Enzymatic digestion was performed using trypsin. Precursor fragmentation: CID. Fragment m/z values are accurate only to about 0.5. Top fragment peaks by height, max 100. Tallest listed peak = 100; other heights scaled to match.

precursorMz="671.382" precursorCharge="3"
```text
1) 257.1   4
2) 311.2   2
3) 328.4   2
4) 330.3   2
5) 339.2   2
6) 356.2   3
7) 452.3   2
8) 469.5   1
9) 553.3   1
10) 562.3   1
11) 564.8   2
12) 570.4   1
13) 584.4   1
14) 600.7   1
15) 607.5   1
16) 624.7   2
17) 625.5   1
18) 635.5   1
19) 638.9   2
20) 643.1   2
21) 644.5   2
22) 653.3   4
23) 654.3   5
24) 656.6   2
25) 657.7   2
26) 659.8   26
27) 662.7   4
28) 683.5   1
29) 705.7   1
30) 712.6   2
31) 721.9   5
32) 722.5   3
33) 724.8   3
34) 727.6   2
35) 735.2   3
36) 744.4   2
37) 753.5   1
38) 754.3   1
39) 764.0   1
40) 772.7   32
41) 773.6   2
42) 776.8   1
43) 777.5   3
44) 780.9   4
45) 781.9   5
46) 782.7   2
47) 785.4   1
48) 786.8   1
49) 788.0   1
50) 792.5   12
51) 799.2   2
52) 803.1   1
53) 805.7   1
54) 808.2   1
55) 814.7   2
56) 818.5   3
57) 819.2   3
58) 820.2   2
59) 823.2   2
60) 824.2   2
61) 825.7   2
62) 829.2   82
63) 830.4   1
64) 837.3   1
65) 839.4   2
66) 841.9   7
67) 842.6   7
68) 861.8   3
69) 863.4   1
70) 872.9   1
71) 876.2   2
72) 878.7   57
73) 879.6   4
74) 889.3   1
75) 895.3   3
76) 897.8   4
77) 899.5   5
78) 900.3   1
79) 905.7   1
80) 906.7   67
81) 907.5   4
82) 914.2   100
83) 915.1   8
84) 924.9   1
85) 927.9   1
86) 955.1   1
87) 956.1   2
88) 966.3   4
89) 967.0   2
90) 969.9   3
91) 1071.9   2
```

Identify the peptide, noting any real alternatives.
- GQAVITEIEGVVEDIKLAK (confident)

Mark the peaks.
721.9	y13++
772.7	y14++
829.2	y15++
878.7	y16++
914.2	y17++
257.1	b3
356.2	b4
777.5	b15++
452.3	b5-NH3

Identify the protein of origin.
DNA-directed RNA polymerase subunit beta' (rpoC, P0C1T4), residues 971 to 989 (shared; other genes: 1).

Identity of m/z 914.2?
That peak, m/z 914.2, is y17++: the last 17 residues (AVITEIEGVVEDIKLAK), charge 2+.

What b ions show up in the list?
b3, b4 and b15.